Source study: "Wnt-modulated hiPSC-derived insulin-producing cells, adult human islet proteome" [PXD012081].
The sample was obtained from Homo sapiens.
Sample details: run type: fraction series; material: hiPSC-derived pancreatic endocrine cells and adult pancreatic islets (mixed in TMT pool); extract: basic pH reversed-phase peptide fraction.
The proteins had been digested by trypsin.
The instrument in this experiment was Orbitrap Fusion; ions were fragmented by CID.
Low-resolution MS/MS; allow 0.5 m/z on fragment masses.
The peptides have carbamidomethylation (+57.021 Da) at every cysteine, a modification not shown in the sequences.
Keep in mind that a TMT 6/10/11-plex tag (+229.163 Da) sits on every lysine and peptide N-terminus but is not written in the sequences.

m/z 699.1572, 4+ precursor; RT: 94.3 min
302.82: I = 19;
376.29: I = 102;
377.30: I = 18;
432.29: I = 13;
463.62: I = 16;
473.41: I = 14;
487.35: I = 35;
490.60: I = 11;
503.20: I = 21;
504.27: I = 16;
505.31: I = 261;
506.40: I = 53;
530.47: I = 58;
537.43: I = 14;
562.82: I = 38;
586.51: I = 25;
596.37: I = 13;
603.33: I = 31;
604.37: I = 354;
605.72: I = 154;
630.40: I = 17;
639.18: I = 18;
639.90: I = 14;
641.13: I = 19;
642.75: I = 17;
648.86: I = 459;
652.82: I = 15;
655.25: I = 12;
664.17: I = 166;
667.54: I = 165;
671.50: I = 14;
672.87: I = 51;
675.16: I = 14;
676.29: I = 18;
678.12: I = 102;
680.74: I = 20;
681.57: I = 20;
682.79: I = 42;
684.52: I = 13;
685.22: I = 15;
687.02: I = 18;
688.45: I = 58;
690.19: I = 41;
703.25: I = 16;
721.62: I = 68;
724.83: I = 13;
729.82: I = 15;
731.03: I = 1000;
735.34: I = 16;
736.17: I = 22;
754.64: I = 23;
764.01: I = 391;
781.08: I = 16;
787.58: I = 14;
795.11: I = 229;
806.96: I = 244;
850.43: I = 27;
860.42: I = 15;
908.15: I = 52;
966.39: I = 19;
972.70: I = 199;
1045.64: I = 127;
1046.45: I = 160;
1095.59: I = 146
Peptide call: SKKVEEAEPEEFVVEK - 0.99
Calculated monoisotopic mass: 2792.5983 Da
Bonds covered: 8 of 15
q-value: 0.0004
From protein: Chromobox protein homolog 3 (CBX3, Q13185)
Protein's organism: Homo sapiens
Ion assignments:
376.29 → y(1)
377.30 → y(1) iso1
487.35 → y(2)-H2O
505.31 → y(2)
506.40 → y(2) iso1
530.47 → b(8)^3
562.82 → b(9)^3
586.51 → y(3)-H2O
603.33 → y(8)^2
604.37 → y(3)
605.72 → b(10)^3
648.86 → b(11)^3
764.01 → b(14)^3
795.11 → b(8)^2
806.96 → b(15)^3
850.43 → y(5)
908.15 → b(10)^2
972.70 → b(11)^2
1046.45 → b(12)^2
1095.59 → b(13)^2